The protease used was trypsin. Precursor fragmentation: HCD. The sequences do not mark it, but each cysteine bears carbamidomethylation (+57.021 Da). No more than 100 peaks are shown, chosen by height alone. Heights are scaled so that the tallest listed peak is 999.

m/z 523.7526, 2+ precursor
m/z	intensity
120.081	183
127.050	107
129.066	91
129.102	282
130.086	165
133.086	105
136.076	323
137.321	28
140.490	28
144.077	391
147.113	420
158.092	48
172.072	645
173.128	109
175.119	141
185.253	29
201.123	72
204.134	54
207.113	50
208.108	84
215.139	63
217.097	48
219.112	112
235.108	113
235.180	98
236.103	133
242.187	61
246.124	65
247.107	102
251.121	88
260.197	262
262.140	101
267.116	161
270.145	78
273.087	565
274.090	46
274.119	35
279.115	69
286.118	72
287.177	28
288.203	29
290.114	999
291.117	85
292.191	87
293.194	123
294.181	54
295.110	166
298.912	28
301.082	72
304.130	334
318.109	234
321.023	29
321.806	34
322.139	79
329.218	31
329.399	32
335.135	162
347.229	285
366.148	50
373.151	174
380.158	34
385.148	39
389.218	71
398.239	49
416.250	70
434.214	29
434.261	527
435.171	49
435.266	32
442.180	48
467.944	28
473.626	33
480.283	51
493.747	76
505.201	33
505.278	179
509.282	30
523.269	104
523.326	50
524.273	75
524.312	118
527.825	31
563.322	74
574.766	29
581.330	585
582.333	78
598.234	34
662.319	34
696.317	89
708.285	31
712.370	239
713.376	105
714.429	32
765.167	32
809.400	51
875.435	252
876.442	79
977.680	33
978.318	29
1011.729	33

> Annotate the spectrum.
m/z 147.113: y1
m/z 260.197: y2
m/z 347.229: y3
m/z 434.261: y4
m/z 581.330: y5
m/z 712.370: y6
m/z 875.435: y7
m/z 172.072: b1
m/z 335.135: b2
m/z 129.102: y1-H2O
m/z 130.086: y1-NH3
m/z 242.187: y2-H2O
m/z 329.218: y3-H2O
m/z 416.250: y4-H2O
m/z 563.322: y5-H2O
m/z 318.109: b2-NH3
m/z 144.077: a1
m/z 173.128: internal-SL-CO
m/z 201.123: internal-SL
m/z 207.113: internal-FS-CO
m/z 217.097: internal-FS-H2O
m/z 235.108: internal-FS
m/z 251.121: internal-MF-CO
m/z 267.116: internal-YM-CO
m/z 279.115: internal-MF
m/z 295.110: internal-YM
m/z 304.130: internal-FSS-H2O
m/z 322.139: internal-FSS
m/z 366.148: internal-MFS
m/z 442.180: internal-YMF
m/z 120.081: imm(F)
m/z 136.076: imm(Y)
m/z 435.266: y4 iso1
m/z 582.333: y5 iso1
m/z 713.376: y6 iso1
m/z 876.442: y7 iso1

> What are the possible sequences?
[Carbamyl]-QYMFSSLK
Confidence in the match: very high